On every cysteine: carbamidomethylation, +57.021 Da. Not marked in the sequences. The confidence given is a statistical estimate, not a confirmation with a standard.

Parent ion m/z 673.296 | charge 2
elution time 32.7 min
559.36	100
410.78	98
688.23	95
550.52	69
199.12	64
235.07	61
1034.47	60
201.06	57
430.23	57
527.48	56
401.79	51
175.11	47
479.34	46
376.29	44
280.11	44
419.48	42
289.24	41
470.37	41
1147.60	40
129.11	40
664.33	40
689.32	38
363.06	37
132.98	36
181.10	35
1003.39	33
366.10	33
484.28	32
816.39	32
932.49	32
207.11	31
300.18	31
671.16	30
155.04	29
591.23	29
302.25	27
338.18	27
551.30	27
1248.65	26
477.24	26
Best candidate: IDPGM(ox)GAPHSSFN - very high, 99%
Modifications: oxidation on M5
Theoretical neutral mass: 1344.5769 Da
Explained intensity: 28%
Bond coverage: 6 of 12
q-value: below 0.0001
Observed mass: 1344.577 Da
Residues whose order the peaks leave open: I1-D2, P3-M5, G6-A7, H9-S11
Annotation:
132.98,y1
201.06,a2
280.11,y2
559.36,y11^2
591.23,y5
664.33,precursor-H2O^2
671.16,y6-NH3
688.23,y6
689.32,y6 13C
816.39,y8

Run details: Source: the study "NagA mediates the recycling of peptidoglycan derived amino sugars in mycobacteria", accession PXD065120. The sample originates from Mycolicibacterium smegmatis. The sample: material: whole cells; medium: Middlebrook 7H9; time: mid-exponential phase (OD600 0.8); genotype: nagA deletion mutant. Digestion of the proteins employed trypsin. The measurements were made on Orbitrap Fusion. Low-resolution MS/MS; allow 0.5 m/z on fragment masses.